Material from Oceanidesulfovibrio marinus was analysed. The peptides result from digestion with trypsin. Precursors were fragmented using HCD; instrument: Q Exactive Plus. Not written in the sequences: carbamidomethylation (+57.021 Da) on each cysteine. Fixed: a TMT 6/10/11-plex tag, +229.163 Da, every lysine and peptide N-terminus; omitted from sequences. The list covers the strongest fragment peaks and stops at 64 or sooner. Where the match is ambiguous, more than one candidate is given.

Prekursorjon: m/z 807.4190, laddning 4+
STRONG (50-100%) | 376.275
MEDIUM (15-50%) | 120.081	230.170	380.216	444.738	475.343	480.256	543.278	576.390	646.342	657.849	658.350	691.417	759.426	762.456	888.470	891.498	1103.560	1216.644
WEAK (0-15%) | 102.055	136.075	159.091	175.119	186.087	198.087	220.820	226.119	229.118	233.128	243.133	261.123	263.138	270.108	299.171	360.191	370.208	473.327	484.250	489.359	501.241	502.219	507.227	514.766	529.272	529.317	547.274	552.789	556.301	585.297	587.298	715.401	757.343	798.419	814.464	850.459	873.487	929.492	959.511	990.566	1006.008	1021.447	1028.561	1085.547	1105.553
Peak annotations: 376.275 is y(1), 475.343 is y(2), 576.390 is y(3), 691.417 is y(4), 762.456 is y(5), 891.498 is y(6), 990.566 is y(7), 1006.008 is y(17) 2+, 547.274 is b(3), 646.342 is b(4), 759.426 is b(5), 888.470 is b(6), 959.511 is b(7), 1103.560 is b(9), 1216.644 is b(10), 873.487 is y(6)-H2O, 1085.547 is b(9)-H2O, 229.118 is internal VE, 233.128 is internal PY-CO, 243.133 is internal IE, 261.123 is internal PY, 263.138 is internal YV, 360.191 is internal PYV, 102.055 is Imm-E, 136.075 is Imm-Y, 230.170 is intact tag
Assignment: AMDVIEASGLPYVMGPM[Oxidation]GTAVEADTVK
Reliability: 50%
Other candidates: AMDVIEASGLPYVM[Oxidation]GPMGTAVEADTVK (45%)
Localization is not certain.
Source protein: Thiamine-binding protein (DQK91_14970, A0A6P1ZE65) | Organism: Oceanidesulfovibrio marinus | Precursor neutral mass: 3225.647 Da